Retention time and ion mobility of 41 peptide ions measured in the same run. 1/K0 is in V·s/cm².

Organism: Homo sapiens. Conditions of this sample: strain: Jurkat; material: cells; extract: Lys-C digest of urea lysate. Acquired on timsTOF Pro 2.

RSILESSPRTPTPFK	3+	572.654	26.5	0.865
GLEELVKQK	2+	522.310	25.5	0.855
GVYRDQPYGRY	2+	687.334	21.4	0.934
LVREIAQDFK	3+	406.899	26.5	0.726
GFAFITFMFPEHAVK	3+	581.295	47.6	0.802
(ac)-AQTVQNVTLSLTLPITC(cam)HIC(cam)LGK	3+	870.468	51.0	1.051
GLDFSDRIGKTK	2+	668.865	24.5	0.971
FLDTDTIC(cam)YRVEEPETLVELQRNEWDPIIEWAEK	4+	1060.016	50.0	0.993
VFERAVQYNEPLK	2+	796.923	26.4	1.038
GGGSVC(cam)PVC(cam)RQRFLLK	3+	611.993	25.5	0.835
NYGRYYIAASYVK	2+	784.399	28.8	1.045
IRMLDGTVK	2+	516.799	23.7	0.850
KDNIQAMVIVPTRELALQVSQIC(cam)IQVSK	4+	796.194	45.9	0.995
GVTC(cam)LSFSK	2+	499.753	27.6	0.809
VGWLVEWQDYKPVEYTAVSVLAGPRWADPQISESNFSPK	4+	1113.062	49.9	0.954
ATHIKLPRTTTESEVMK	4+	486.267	22.2	0.816
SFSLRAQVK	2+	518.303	23.5	0.859
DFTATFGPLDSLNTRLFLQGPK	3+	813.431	48.4	0.988
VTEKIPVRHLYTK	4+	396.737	20.2	0.733
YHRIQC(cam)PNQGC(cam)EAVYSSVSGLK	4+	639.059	26.8	0.899
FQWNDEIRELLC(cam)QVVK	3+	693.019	52.3	0.905
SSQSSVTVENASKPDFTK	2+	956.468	22.9	1.194
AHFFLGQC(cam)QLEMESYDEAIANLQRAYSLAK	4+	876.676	47.5	1.025
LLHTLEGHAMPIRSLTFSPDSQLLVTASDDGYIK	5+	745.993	40.1	1.033
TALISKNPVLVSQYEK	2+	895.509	30.1	1.123
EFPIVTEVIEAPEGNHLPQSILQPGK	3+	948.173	45.3	1.025
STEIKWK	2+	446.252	20.6	0.780
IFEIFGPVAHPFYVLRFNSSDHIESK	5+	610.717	43.9	0.860
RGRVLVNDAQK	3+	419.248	13.1	0.748
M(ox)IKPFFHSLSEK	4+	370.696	27.0	0.709
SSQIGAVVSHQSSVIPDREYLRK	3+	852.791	27.6	0.999
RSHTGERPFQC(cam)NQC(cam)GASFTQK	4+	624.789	18.9	0.824
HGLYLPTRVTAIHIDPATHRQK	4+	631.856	27.4	0.939
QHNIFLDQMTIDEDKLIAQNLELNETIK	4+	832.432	45.6	1.014
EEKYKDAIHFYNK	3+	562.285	22.9	0.843
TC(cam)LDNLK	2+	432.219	21.9	0.770
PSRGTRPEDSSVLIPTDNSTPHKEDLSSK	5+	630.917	22.6	0.878
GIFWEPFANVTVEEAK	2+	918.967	46.4	1.113
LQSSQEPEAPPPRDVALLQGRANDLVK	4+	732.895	31.7	0.959
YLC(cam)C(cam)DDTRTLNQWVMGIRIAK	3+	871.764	39.8	1.039
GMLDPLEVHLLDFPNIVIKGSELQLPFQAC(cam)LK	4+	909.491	55.4	0.933